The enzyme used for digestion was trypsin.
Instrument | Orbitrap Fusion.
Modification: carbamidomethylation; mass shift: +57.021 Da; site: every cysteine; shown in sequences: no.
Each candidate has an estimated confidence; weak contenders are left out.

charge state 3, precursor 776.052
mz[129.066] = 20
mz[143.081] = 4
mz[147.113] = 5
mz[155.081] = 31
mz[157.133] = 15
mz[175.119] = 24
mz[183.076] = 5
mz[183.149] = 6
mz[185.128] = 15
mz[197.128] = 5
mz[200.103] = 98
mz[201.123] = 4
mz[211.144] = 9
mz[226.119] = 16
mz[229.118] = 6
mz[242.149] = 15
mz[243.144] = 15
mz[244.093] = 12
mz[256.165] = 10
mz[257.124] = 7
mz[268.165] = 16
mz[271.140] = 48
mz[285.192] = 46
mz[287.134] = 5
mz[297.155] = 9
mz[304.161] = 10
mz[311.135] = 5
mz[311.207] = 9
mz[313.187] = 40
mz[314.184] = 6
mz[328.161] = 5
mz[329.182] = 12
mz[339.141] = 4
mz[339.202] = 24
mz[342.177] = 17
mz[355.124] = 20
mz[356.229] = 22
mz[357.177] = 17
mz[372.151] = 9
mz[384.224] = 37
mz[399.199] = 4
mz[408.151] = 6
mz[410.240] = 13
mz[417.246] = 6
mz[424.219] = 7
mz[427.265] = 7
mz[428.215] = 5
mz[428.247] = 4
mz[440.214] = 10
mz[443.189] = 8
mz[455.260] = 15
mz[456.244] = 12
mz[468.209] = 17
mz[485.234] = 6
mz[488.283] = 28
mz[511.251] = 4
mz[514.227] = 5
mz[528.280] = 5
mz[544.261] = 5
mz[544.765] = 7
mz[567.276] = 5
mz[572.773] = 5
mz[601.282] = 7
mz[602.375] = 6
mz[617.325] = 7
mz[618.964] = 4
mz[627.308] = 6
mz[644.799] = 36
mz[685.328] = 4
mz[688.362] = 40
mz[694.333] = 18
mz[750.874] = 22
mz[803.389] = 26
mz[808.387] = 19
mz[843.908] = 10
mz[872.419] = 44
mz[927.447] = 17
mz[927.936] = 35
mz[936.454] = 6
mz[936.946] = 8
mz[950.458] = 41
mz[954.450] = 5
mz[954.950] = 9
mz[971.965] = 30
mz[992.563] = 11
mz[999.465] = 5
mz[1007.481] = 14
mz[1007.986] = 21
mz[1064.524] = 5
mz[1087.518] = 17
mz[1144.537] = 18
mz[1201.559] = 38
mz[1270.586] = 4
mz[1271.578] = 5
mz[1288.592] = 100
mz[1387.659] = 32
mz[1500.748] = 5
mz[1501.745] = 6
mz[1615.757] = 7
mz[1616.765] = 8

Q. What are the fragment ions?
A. 175.119 (y_1 +R), 304.161 (y_2 +E), 417.246 (y_3 +I), 488.283 (y_4 +A), 617.325 (y_5 +E), 688.362 (y_6 +A), 803.389 (y_7 +D), 950.458 (y_8 +F), 1087.518 (y_9 +H), 544.261 (y_9^2), 1144.537 (y_10 +G), 572.773 (y_10^2), 1201.559 (y_11 +G), 601.282 (y_11^2), 1288.592 (y_12 +S), 644.799 (y_12^2), 1387.659 (y_13 +V), 694.333 (y_13^2), 1500.748 (y_14 +L), 750.874 (y_14^2), 1615.757 (y_15 +D), 808.387 (y_15^2), 843.908 (y_16^2 +A), 872.419 (y_17^2 +G), 936.454 (y_18^2 +Q), 971.965 (y_19^2 +A), 1007.481 (y_20^2 +A), 129.066 (b_2 +AG), 200.103 (b_3 +A), 313.187 (b_4 +L), 384.224 (b_5 +A), 455.260 (b_6 +A), 287.134 (y_2-NH3), 1270.586 (y_12-H2O), 685.328 (y_13-H2O^2), 927.447 (y_18-H2O^2), 927.936 (y_18-NH3^2), 285.192 (a_4), 356.229 (a_5), 427.265 (a_6), 143.081 (int. AA), 157.133 (int. AL-CO), 185.128 (int. AL), 201.123 (int. DL-CO), 229.118 (int. DL), 242.149 (int. GAL), 244.093 (int. GAD), 256.165 (int. ALA), 257.124 (int. AQG), 271.140 (int. AAQ), 328.161 (int. AAQG), 339.141 (int. SGGH), 357.177 (int. GADL), 372.151 (int. QGAD), 1007.986 (y_20^2 isotope), 1271.578 (y_12-H2O isotope), 1501.745 (y_14 isotope), 1616.765 (y_15 isotope)

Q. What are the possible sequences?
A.
- AGALAAQGADLVSGGHFDAEAIER 0.99

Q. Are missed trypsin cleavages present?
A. Zero missed sites.

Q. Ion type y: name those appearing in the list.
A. y1, y2, y3, y4, y5, y6, y7, y8, y9, y10, y11, y12, y13, y14, y15, y16, y17, y18, y19 and y20.